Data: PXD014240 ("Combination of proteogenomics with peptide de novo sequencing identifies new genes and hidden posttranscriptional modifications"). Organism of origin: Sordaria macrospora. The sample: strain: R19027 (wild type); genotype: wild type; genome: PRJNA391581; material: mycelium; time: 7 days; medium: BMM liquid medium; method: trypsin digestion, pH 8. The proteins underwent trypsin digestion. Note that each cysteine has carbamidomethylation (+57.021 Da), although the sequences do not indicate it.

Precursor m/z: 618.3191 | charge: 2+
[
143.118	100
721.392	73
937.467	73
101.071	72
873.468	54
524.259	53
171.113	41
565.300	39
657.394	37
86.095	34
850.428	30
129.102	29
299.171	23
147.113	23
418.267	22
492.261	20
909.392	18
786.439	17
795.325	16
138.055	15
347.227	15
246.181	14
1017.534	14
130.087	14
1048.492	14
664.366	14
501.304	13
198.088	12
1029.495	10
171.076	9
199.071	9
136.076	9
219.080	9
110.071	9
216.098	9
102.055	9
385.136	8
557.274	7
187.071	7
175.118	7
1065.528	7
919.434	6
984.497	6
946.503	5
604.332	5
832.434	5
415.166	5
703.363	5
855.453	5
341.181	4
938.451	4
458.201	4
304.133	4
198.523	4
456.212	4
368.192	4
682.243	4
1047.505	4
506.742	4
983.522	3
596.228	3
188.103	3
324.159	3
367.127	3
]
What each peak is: 147.113 (y1 +K), 246.181 (y2 +V), 347.227 (y3 +T), 418.267 (y4 +A), 565.300 (y5 +M[+15.9949]), 664.366 (y6 +V), 721.392 (y7 +G), 850.428 (y8 +E), 937.467 (y9 +S), 1065.528 (y10 +Q), 171.113 (b2 +GI), 299.171 (b3 +Q), 129.102 (y1-H2O), 130.087 (y1-NH3), 501.304 (y5-CH4SO), 657.394 (y7-CH4SO), 786.439 (y8-CH4SO), 832.434 (y8-H2O), 873.468 (y9-CH4SO), 1047.505 (y10-H2O), 1048.492 (y10-NH3), 524.259 (y10-H2O^2+), 368.192 (b4-H2O), 143.118 (a2), 187.071 (internal EG), 188.103 (internal QS-CO), 198.088 (internal QS-H2O), 216.098 (internal QS), 219.080 (internal M[+15.9949]A), 304.133 (internal GVM[+15.9949]), 86.095 (immonium L/I), 101.071 (immonium Q), 102.055 (immonium E)
Suggested sequence: GIQSEGVM[+15.9949]ATVK [99%]
Modifications: oxidation on M8
Calculated mass: 1234.6227 Da
Error: +0.7 ppm
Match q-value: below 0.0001
Observed mass: 1234.624 Da